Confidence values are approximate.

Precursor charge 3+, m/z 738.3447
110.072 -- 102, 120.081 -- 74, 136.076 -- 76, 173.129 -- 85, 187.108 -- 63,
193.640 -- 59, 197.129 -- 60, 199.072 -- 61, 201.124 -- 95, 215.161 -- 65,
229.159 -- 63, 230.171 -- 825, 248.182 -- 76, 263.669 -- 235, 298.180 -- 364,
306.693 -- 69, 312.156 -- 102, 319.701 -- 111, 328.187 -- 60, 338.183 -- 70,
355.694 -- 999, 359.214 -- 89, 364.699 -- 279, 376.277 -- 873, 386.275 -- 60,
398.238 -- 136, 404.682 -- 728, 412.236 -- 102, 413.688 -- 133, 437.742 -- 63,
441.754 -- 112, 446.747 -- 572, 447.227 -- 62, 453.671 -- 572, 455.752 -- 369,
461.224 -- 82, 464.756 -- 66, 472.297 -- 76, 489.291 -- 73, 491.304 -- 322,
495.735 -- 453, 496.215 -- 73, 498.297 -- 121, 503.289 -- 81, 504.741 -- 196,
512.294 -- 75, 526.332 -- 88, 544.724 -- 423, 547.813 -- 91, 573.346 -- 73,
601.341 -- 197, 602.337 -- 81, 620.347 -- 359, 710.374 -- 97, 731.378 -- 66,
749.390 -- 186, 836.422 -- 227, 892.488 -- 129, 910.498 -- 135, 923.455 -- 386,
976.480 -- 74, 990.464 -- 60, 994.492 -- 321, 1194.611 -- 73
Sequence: (+229.16)-RAS(+79.97)S(+79.97)DLSIASSEEDK(+229.16) (confident)
Mass error: +2.5 ppm; Share of listed intensity explained: 52%; Cleavages seen: 11 of 14; Protein match: STE20-like serine/threonine-protein kinase (Slk, O54988); Observed mass: 2212.012 Da; Stretches of unproven order: S3-D5, S7-I8
Assigned peaks:
173.129 → int(LS-CO)
193.640 → b1++
201.124 → int(LS)
229.159 → b2++
230.171 → cleaved tag
263.669 → b3-H3PO4++
376.277 → y1
386.275 → b1
404.682 → b5-H3PO4++
453.671 → b5++
461.224 → b6-H3PO4++
491.304 → y2
504.741 → b7-H3PO4++
526.332 → b3-H3PO4
544.724 → b7-H2O++
602.337 → y3-H2O
620.347 → y3
731.378 → y4-H2O
749.390 → y4
836.422 → y5
923.455 → y6
976.480 → y7-H2O
994.492 → y7
1194.611 → y9

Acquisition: Biological source: Mus musculus.